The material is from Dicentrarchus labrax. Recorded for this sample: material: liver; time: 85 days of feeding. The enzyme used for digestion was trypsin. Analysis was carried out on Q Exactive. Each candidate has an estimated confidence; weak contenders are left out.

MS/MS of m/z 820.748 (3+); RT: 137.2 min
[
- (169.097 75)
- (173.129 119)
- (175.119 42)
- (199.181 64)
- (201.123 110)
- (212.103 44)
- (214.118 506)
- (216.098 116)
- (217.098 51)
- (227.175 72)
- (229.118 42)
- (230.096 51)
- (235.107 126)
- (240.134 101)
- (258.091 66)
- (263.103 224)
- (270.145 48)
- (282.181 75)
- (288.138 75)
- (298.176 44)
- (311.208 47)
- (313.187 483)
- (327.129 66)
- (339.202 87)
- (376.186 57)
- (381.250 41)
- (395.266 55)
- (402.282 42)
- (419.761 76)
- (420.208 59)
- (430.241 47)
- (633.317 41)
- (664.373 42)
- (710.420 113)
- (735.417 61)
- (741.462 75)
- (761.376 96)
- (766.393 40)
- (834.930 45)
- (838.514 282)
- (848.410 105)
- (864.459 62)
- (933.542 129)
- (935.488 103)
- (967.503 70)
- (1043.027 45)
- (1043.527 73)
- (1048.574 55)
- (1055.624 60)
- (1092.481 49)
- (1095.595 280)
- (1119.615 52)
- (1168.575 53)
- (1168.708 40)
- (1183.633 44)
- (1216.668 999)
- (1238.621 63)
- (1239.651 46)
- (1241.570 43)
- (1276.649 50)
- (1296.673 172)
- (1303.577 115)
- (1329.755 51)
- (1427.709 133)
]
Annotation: 402.282 y3 +VRK | 741.462 y6 +PEI | 838.514 y7 +P | 419.761 y7^2 | 1095.595 y9 +PC(cam) | 1239.651 y11 +GS | 1296.673 y12 +G | 1427.709 y13 +M | 834.930 y16^2 +AGL | 1043.027 y20^2 | 263.103 b2 +FD | 376.186 b3 +L | 235.107 a2 | 1043.527 y20^2+i
Sequence: FDLSSLEAGLMGGSPC(cam)PPEIVRK 0.90
Mods: carbamidomethylation on C16; Bonds covered: 10 of 22; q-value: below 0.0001; From protein: Medium-chain acyl-CoA ligase ACSF2, mitochondrial (LOC127356503, A0A8C4HW17); Residues: 361-383; Taxon: Dicentrarchus labrax; Precursor neutral mass: 2459.222 Da; Stretches of unproven order: F1-D2, S4-E7, A8-L10, G13-S14, P15-C16, P18-I20, V21-K23